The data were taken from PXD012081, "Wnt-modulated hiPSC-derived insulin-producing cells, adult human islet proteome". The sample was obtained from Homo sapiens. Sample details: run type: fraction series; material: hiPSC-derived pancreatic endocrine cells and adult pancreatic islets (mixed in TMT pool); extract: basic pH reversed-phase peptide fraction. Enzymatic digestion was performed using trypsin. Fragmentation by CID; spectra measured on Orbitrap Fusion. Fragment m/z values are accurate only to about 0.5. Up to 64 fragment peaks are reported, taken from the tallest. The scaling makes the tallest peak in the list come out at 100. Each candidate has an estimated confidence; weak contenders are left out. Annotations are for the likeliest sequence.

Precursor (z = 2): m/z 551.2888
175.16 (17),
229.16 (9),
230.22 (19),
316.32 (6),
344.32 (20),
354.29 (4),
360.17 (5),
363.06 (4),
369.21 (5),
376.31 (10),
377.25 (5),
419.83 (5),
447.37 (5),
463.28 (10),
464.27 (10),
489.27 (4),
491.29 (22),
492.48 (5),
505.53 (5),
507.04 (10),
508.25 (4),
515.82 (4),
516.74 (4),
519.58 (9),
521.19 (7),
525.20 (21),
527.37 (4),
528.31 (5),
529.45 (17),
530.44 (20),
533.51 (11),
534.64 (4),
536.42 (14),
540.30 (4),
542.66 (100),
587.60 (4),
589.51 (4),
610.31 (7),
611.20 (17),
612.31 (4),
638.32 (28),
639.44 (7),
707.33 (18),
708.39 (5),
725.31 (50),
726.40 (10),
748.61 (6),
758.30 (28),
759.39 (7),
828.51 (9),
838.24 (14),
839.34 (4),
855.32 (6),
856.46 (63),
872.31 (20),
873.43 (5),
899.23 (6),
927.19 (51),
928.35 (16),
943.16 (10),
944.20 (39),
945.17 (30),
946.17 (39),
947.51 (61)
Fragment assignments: 542.66 is precursor-H2O^2 | 856.46 is b(5) | 725.31 is b(4) | 758.30 is y(6) | 638.32 is b(3) | 491.29 is b(2) | 344.32 is b(1) | 707.33 is b(4)-H2O | 175.16 is y(1) | 611.20 is y(5) | 464.27 is y(4) | 726.40 is b(4)+i | 463.28 is a(2) | 229.16 is y(2)-NH3 | 639.44 is b(3)+i | 759.39 is y(6)+i | 610.31 is a(3) | 316.32 is a(1) | 360.17 is y(3)-NH3 | 492.48 is b(2)+i | 612.31 is y(5)+i
Suggested sequence: (tmt)-NFFSMAR [high, 99%]
Modifications: a TMT 6/10/11-plex tag on the N-terminus | Chemical formula: C47[13C]4H77N12[15N]O12S | Matched intensity: 45% | Cleavages seen: 6 of 6 | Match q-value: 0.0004 | Protein: AT-rich interactive domain-containing protein 3B (ARID3B, Q8IVW6) | Organism: Homo sapiens | Order not shown by the fragments: none